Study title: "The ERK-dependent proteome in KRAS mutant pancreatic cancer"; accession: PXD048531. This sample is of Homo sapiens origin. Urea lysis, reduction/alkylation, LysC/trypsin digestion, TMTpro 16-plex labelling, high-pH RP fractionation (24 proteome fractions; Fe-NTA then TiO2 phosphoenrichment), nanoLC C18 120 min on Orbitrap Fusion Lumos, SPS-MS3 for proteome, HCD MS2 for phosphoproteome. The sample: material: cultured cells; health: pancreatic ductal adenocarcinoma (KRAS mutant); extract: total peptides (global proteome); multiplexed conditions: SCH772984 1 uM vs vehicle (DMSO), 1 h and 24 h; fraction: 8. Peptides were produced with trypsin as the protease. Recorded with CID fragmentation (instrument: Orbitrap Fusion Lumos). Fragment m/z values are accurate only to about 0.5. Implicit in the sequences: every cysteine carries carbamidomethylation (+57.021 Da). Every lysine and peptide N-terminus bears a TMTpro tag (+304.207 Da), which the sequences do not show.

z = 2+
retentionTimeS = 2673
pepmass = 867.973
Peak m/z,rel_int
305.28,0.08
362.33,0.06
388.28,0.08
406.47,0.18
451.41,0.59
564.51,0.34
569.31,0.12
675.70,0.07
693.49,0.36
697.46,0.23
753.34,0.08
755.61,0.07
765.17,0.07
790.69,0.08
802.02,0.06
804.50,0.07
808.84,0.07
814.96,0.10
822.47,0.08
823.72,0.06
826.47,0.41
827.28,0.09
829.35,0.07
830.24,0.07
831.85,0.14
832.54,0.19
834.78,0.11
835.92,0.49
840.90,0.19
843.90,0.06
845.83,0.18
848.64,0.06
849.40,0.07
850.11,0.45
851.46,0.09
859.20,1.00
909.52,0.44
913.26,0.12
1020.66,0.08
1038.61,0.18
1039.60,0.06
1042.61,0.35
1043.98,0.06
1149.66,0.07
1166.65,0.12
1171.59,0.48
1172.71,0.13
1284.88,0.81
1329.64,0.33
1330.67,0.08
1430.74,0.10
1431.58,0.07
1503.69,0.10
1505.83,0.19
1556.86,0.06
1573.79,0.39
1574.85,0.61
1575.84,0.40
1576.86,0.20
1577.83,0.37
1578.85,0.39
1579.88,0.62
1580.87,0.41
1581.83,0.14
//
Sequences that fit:
1. TYQESEEIK (confident)
Modifications: only the fixed ones; Bonds covered: 8 of 8; Protein: Coiled-coil domain-containing protein 186 (CCDC186, Q7Z3E2); Organism: Homo sapiens; Observed mass: 1733.931 Da
Ions assigned: {"406.47": "b1+", "451.41": "y1+", "564.51": "y2+", "569.31": "b2+", "693.49": "y3+", "697.46": "b3+", "804.50": "y4-H2O+", "822.47": "y4+", "826.47": "b4+", "827.28": "b4+ M+1", "859.20": "parent-H2O++", "909.52": "y5+", "1020.66": "y6-H2O+", "1038.61": "y6+", "1039.60": "y6+ M+1", "1042.61": "b6+", "1149.66": "y7-NH3+", "1166.65": "y7+", "1171.59": "b7+", "1172.71": "b7+ M+1", "1329.64": "y8+", "1330.67": "y8+ M+1"}